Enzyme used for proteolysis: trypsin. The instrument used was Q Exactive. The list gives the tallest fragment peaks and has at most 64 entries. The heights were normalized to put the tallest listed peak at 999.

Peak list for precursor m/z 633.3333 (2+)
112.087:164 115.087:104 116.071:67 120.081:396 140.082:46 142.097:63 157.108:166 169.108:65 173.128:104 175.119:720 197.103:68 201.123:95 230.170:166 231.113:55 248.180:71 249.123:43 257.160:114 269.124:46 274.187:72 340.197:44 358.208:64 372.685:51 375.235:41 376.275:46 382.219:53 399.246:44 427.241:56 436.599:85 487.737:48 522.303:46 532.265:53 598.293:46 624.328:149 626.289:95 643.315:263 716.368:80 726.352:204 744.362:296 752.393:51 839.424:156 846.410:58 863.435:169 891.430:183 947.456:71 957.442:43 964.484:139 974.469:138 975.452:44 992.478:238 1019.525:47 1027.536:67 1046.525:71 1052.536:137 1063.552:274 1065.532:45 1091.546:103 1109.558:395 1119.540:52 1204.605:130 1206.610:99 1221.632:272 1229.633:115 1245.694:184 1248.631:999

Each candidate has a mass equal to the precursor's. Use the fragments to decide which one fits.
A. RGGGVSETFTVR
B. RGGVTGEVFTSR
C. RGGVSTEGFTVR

(A)

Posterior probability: 99%
Annotation:
175.12	y1
120.08	immonium F
1109.56	y11
744.36	b8
1063.55	a11
643.32	b7
992.48	b10
726.35	b8-H2O
891.43	b9
863.44	a9
157.11	y1-H2O
112.09	immonium R-NH3
839.42	y7
624.33	precursor-H2O 2+
964.48	a10
974.47	b10-H2O
1052.54	y10
257.16	y2-NH3
173.13	internal TV-CO
1091.55	b11
201.12	internal TV
626.29	b7-NH3
716.37	a8
274.19	y2
197.10	b2-NH3
358.21	y3-NH3
427.24	b5
231.11	internal TF-H2O
752.39	y6
372.69	b8 2+
487.74	b10-H2O 2+
522.30	y4
399.25	a5
975.45	b10-NH3
249.12	internal TF
375.24	y3